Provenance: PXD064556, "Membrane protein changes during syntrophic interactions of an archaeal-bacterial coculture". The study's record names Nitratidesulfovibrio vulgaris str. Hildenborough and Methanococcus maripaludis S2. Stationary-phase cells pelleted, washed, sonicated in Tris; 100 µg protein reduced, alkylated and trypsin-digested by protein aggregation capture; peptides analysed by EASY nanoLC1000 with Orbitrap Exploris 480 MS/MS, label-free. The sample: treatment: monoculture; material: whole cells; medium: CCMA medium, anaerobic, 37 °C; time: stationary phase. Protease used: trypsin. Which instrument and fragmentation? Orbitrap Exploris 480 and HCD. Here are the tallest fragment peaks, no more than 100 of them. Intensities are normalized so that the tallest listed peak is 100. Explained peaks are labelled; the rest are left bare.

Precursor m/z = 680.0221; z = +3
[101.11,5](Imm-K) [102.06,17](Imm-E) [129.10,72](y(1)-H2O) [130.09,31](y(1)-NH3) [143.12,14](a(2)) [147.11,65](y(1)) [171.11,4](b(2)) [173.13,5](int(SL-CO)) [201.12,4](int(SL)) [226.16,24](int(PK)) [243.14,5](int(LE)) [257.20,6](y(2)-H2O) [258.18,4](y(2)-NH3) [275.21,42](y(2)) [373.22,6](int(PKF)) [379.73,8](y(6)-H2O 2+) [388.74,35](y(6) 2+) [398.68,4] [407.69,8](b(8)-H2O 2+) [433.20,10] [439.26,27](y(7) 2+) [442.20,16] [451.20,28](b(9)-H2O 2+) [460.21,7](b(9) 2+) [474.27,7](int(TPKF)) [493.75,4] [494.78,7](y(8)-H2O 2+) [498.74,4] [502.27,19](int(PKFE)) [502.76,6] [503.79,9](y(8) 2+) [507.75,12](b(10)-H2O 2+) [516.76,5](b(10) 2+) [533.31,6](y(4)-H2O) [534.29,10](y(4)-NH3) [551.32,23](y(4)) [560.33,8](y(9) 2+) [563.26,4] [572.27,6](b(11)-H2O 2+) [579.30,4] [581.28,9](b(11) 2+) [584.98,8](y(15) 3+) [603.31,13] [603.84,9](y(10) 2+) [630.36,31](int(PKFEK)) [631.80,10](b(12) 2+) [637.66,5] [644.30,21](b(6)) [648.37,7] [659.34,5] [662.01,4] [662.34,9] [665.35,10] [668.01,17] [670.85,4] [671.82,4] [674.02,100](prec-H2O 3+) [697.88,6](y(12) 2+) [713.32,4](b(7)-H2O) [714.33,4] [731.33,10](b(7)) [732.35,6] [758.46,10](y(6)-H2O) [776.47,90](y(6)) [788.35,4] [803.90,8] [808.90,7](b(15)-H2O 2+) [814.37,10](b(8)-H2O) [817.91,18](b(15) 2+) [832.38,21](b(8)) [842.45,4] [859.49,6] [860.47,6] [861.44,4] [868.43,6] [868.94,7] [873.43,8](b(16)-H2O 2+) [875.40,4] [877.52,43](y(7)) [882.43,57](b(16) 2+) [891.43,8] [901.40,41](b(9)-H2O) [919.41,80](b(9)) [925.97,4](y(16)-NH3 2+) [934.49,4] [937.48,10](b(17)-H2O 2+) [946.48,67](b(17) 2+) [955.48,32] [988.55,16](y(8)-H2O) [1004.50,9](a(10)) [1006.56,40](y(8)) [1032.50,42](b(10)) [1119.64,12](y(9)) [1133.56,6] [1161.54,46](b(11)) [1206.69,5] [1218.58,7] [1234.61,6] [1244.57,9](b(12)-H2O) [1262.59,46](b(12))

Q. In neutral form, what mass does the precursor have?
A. 2037.044 Da = 3 × (m/z − 1.00728).

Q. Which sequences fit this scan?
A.
1) GIDRSDSTSLETPKFEKK - 99%